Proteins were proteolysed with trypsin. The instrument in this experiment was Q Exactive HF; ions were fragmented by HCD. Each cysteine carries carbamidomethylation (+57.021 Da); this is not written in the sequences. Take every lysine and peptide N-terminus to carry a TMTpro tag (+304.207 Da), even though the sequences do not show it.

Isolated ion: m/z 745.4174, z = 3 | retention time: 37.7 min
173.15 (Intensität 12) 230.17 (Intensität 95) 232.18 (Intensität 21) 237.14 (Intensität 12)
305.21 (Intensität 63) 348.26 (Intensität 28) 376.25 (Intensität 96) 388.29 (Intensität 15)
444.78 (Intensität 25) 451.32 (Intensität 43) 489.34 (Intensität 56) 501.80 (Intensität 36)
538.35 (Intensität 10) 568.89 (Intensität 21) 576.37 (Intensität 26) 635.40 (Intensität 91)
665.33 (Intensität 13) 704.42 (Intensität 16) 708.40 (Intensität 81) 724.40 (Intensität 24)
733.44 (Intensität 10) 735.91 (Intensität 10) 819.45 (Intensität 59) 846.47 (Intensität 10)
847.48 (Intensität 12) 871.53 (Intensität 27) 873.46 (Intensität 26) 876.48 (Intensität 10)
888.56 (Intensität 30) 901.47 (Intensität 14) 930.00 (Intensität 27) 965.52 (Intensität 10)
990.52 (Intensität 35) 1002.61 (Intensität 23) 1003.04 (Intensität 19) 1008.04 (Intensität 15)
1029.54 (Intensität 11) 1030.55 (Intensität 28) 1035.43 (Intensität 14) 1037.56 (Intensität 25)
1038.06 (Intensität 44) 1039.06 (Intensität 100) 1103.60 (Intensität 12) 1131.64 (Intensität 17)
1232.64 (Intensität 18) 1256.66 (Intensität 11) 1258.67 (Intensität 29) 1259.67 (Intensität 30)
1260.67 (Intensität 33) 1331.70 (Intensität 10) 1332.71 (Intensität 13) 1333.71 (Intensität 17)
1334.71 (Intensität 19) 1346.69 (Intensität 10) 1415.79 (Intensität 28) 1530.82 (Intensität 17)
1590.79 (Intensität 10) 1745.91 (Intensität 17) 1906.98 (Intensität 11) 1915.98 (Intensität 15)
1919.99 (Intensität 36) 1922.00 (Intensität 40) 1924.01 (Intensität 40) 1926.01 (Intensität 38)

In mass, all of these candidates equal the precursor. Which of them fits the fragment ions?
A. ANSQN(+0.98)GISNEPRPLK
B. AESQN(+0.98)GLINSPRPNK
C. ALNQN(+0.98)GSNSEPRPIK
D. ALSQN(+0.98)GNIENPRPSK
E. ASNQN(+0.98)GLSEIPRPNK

Choice D (ALSQN(+0.98)GNIENPRPSK).

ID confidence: 99%
Matched peaks:
451.32 → y1
538.35 → y2
635.40 → y3
888.56 → y5
444.78 → y5 2+
1002.61 → y6
501.80 → y6 2+
1131.64 → y7
1415.79 → y10
708.40 → y10 2+
1530.82 → y11
1745.91 → y13
873.46 → y13 2+
930.00 → y14 2+
376.25 → b1
489.34 → b2
576.37 → b3
704.42 → b4
819.45 → b5
876.48 → b6
990.52 → b7
1103.60 → b8
1232.64 → b9
1346.69 → b10
871.53 → y5-NH3
348.26 → a1
305.21 → whole tag